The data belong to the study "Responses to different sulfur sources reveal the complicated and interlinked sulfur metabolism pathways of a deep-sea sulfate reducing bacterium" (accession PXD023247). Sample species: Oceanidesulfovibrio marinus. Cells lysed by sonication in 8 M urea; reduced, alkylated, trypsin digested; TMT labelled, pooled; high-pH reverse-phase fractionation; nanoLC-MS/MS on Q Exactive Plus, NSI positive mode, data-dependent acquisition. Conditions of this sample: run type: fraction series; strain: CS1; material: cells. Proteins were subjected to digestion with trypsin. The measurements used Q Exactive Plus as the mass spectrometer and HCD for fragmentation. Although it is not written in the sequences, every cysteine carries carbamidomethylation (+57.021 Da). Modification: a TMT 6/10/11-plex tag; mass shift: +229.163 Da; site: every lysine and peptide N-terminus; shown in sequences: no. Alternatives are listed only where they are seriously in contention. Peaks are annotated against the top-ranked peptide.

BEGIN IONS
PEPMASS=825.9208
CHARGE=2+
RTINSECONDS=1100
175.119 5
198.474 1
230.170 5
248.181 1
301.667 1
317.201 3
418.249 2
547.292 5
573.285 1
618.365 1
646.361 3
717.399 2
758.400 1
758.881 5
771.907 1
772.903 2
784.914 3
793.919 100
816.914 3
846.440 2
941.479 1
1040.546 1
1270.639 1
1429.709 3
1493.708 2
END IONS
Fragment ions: 175.119 is y1+; 317.201 is b1+; 418.249 is b2+; 547.292 is b3+; 646.361 is b4+; 717.399 is b5+; 846.440 is b6+; 941.479 is y10-CH4SO+; 1040.546 is y11-CH4SO+; 1270.639 is y13-CH4SO+; 618.365 is a4+; 793.919 is precursor-CH4SO++; 816.914 is precursor-H2O++; 230.170 is whole tag
Rank 1: STEVAENAGGM[Oxidation]LAR
Chance of being right: 0.99
Could also be: none
Modifications: oxidation on M11; Chemical formula: C64[13C]4H116N19[15N]O25S; Intensity explained: 86%; Measured neutral mass: 1649.827 Da